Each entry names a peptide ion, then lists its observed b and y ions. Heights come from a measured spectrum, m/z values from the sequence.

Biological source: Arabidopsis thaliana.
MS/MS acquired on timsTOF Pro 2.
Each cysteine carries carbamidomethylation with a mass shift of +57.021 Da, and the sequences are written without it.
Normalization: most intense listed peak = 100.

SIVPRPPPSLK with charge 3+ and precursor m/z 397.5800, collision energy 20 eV
<peaks>
397.748=100.00 <y7^2>,
446.274=77.39 <y8^2>,
495.808=79.10 <y9^2>,
552.350=74.56 <y10^2>,
553.346=42.38 <b5>,
638.387=43.51 <y6>,
844.504=30.52 <b8>,
891.541=44.07 <y8>
</peaks>

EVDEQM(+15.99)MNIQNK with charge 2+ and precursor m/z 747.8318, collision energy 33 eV
<peaks>
261.156=70.02 <y2>,
389.214=59.08 <y3>,
601.246=100.00 <b5>,
616.341=49.10 <y5>,
879.322=41.82 <b7>,
894.417=91.80 <y7>,
1022.476=53.61 <y8>,
1151.518=84.52 <y9>,
1266.545=75.44 <y10>
</peaks>

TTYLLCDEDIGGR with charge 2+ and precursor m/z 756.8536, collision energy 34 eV
<peaks>
402.246=44.53 <y4>,
479.250=63.53 <b4>,
517.273=42.33 <y5>,
592.334=77.39 <b5>,
646.315=100.00 <y6>,
752.365=52.54 <b6>,
761.342=66.41 <y7>,
867.392=23.35 <b7>,
921.373=60.60 <y8>,
996.434=36.50 <b8>,
1034.457=75.20 <y9>,
1147.541=63.53 <y10>,
1310.604=20.43 <y11>
</peaks>

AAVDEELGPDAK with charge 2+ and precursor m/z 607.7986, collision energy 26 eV
<peaks>
242.150=68.60 <b3>,
430.230=9.92 <y4>,
487.251=100.00 <y5>,
600.335=42.14 <y6>,
615.262=50.39 <b6>,
728.346=61.13 <b7>,
729.378=69.43 <y7>,
785.368=65.28 <b8>,
858.420=90.92 <y8>,
973.447=84.28 <y9>,
1072.516=56.20 <y10>
</peaks>

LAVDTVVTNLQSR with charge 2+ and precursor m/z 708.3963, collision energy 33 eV
<peaks>
262.151=21.48 <y2>,
390.210=76.03 <y3>,
399.224=7.44 <b4>,
500.271=16.53 <b5>,
698.408=76.03 <b7>,
718.384=91.75 <y6>,
817.453=100.00 <y7>,
916.521=62.79 <y8>,
1017.569=63.62 <y9>,
1026.583=72.71 <b10>,
1132.596=38.84 <y10>,
1231.664=71.92 <y11>
</peaks>

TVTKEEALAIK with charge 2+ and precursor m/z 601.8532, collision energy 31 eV
<peaks>
260.197=100.00 <y2>,
331.234=74.51 <y3>,
644.398=18.96 <y6>,
759.388=54.25 <b7>,
773.440=7.19 <y7>,
872.472=64.70 <b8>,
901.535=65.38 <y8>,
943.509=39.87 <b9>,
1002.583=71.88 <y9>,
1056.594=65.38 <b10>
</peaks>

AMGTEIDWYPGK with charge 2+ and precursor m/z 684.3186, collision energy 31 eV
<peaks>
301.187=81.54 <y3>,
464.250=84.77 <y4>,
490.197=80.42 <b5>,
765.357=32.62 <y6>,
878.441=73.93 <y7>,
904.387=96.73 <b8>,
1007.483=73.93 <y8>,
1108.531=92.38 <y9>,
1165.552=100.00 <y10>
</peaks>

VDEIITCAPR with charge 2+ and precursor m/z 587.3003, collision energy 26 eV
<peaks>
272.172=68.95 <y2>,
344.145=63.77 <b3>,
457.229=40.23 <b4>,
503.239=100.00 <y4>,
570.313=37.94 <b5>,
604.287=94.24 <y5>,
717.371=56.88 <y6>,
830.455=82.76 <y7>,
959.498=78.76 <y8>,
1074.525=65.53 <y9>
</peaks>

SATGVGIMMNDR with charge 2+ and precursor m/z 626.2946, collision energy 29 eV
<peaks>
404.189=100.00 <y3>,
666.270=62.16 <y5>,
836.375=32.42 <y7>,
935.444=33.33 <y8>,
992.465=90.09 <y9>
</peaks>

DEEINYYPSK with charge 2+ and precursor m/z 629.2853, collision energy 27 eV
<peaks>
245.077=100.00 <b2>,
331.198=71.97 <y3>,
374.119=96.83 <b3>,
487.203=23.57 <b4>,
601.246=40.14 <b5>,
657.324=14.65 <y5>,
764.310=73.24 <b6>,
771.367=68.16 <y6>,
884.451=72.61 <y7>,
927.373=49.68 <b7>,
1111.458=14.01 <b9>
</peaks>